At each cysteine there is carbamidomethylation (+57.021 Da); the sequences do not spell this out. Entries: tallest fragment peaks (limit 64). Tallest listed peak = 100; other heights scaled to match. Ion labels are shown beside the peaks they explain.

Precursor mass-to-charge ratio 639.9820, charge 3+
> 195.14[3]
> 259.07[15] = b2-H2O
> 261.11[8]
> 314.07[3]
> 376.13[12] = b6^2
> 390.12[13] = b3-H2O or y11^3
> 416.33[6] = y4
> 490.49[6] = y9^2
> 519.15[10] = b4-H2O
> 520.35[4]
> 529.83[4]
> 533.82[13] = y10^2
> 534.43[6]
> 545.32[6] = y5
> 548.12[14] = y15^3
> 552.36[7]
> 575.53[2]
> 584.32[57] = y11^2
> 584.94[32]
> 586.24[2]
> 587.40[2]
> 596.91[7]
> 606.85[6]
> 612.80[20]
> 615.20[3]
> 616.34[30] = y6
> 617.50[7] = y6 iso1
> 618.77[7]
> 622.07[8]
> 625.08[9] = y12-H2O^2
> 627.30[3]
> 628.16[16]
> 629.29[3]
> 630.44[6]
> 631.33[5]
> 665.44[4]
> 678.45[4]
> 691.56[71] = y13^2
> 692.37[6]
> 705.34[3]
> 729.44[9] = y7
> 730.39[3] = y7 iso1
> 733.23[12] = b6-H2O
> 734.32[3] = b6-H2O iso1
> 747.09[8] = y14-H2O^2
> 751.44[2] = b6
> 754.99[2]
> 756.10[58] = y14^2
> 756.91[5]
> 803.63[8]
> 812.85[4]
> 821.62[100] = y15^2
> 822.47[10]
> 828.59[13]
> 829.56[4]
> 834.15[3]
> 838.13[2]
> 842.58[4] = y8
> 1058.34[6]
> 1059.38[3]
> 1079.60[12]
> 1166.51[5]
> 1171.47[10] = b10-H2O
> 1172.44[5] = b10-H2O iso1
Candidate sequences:
1. EM[Oxidation]MEDVTSHLLAEGVLK (prob. 90%)
2. EMM[Oxidation]EDVTSHLLAEGVLK (prob. 5%)
Monoisotopic mass: 1916.9224 Da; Explained intensity: 66%; Backbone bonds with an ion: 11 of 16; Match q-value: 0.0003; Taxon: Ceratopteris richardii; Observed mass: 1916.924 Da; Order not shown by the fragments: E1-M2, D5-V6, G14-K17

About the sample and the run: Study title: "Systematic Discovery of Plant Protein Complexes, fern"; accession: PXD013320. Organism: Ceratopteris richardii. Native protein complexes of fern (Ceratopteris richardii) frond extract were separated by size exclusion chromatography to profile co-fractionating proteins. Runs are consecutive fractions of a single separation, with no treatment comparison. Conditions of this sample: run type: fraction series; material: frond extract; extract: native extract, size exclusion chromatography. Protein digestion was performed with trypsin. The experiment used Orbitrap Fusion as its mass spectrometer. MS2 resolution: low (0.5 m/z tolerance).